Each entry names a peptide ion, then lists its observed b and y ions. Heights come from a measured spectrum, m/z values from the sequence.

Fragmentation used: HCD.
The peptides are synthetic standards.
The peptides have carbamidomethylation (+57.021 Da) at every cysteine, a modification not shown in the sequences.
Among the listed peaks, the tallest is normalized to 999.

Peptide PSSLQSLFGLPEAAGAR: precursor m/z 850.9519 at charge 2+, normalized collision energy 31
175.119	80	y1
185.092	120	b2
246.156	10	y2
272.124	300	b3
303.178	60	y3
374.215	50	y4
385.208	170	b4
445.252	160	y5
513.267	270	b5
574.294	20	y6
600.299	90	b6
671.347	869	y7
713.383	70	b7
784.431	170	y8
841.453	899	y9
860.451	30	b8
917.473	30	b9
988.521	999	y10
1030.557	40	b10
1101.605	360	y11
1188.637	749	y12
1316.696	360	y13
1429.780	70	y14
1516.812	70	y15
1603.844	30	y16

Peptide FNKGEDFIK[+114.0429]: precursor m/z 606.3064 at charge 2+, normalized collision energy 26
261.156	999	y1
262.119	90	b2
374.240	210	y2
521.308	90	y3
636.335	70	y4
691.305	170	b6
838.373	160	b7
950.494	120	y7
951.457	509	b8
1064.537	70	y8

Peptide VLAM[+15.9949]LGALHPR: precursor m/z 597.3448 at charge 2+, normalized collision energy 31
175.119	150	y1
213.160	370	b2
272.172	480	y2
284.197	170	b3
409.231	270	y3
431.232	170	b4
455.750	240	y8^2
491.269	480	y9^2
522.315	130	y4
544.316	30	b5
547.811	180	y10^2
593.352	150	y5
650.373	999	y6
672.375	50	b7
763.457	659	y7
910.493	200	y8
922.518	50	b9
981.530	430	y9

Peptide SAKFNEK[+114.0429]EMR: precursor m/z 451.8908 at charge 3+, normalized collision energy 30
159.076	260	b2
175.119	220	y1
274.645	20	b5^2
287.171	70	b3
306.159	609	y2
339.166	120	b6^2
403.695	30	y5^2
434.240	110	b4
435.202	999	y3
460.235	20	b7^2
460.716	30	y6^2
534.251	60	y7^2
548.283	160	b5
590.277	130	b9^2
598.298	709	y8^2
633.817	240	y9^2
677.325	400	b6
806.383	140	y5
920.425	130	y6
1067.494	160	y7

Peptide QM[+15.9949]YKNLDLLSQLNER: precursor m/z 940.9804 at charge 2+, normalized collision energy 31
175.119	189	y1
276.101	230	b2
304.162	54	y2
418.204	149	y3
531.289	162	y4
659.347	149	y5
721.902	122	y12^2
746.379	716	y6
794.387	27	b6
803.433	135	y13^2
859.463	472	y7
876.951	95	y14^2
972.547	823	y8
1087.574	810	y9
1200.658	580	y10
1314.701	999	y11
1442.796	243	y12
1605.859	203	y13

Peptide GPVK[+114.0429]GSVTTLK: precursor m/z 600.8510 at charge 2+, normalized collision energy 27
147.113	150	y1
155.081	290	b2
254.150	180	b3
260.197	80	y2
361.245	70	y3
462.292	90	y4
474.280	180	y8^2
496.288	470	b4
523.814	140	y9^2
553.309	50	b5
561.361	30	y5
572.340	440	y10^2
648.393	90	y6
705.414	999	y7
739.410	70	b7
840.457	60	b8
941.505	120	b9
947.552	699	y8
1046.620	190	y9
1054.589	160	b10

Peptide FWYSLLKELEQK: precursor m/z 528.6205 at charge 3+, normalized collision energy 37
147.113	518	y1
275.171	518	y2
334.155	749	b2
387.721	143	y6^2
404.214	232	y3
444.263	196	y7^2
497.218	36	b3
500.806	214	y8^2
517.298	500	y4
544.322	571	y9^2
584.250	18	b4
625.853	642	y10^2
646.341	839	y5
718.893	107	y11^2
774.436	999	y6
887.520	606	y7
1000.604	214	y8
1087.636	428	y9
1250.699	89	y10

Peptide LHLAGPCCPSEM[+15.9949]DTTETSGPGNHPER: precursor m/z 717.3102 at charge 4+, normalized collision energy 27
175.119	60	y1
251.150	160	b2
295.176	60	b6^2
364.234	120	b3
375.192	180	b7^2
401.214	170	y3
403.699	70	y7^2
432.210	100	y8^2
435.271	130	b4
455.207	110	b8^2
475.726	60	y9^2
492.293	200	b5
526.249	130	y10^2
538.273	70	y4
547.250	30	b10^2
589.346	50	b6
590.771	90	y11^2
611.771	20	b11^2
641.295	170	y12^2
652.316	20	y5
653.278	789	y18^3
685.289	40	b12^2
691.818	140	y13^2
706.621	140	y19^3
709.338	20	y6
742.802	20	b13^2
749.376	350	b7
792.316	60	y21^3
793.326	30	b14^2
806.390	100	y7
811.323	60	y22^3
822.850	310	y15^2
863.412	100	y8
887.371	170	y16^2
909.407	410	b8
930.887	210	y17^2
950.444	60	y9
979.413	999	y18^2
1059.429	90	y19^2
1093.492	30	b10
1139.444	20	y20^2
1222.534	40	b11

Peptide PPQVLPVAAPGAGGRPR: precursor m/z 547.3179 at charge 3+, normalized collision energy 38
175.119	50	y1
195.113	40	b2
272.172	80	y2
307.180	20	y6^2
323.171	140	b3
335.691	20	y7^2
384.217	619	y8^2
419.736	120	y9^2
422.240	220	b4
455.254	110	y10^2
504.789	80	y11^2
535.324	330	b5
542.316	60	y5
553.315	999	y12^2
609.857	320	y13^2
613.353	40	y6
632.377	20	b6
659.391	230	y14^2
670.374	120	y7
723.420	150	y15^2
731.445	140	b7
767.427	460	y8
771.947	150	y16^2
802.482	80	b8
838.464	90	y9
873.519	30	b9
909.501	100	y10
1008.570	30	y11
1105.623	120	y12
1218.707	10	y13

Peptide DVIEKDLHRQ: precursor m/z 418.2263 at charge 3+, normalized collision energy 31
147.076	50	y1
215.103	260	b2
220.622	120	y3^2
277.164	230	y4^2
303.178	190	y2
328.187	40	b3
334.677	50	y5^2
398.725	579	y6^2
440.236	330	y3
457.229	10	b4
463.246	539	y7^2
519.788	999	y8^2
553.320	260	y4
569.322	40	y9^2
585.324	20	b5
668.347	490	y5
700.351	70	b6
796.442	260	y6
925.485	100	y7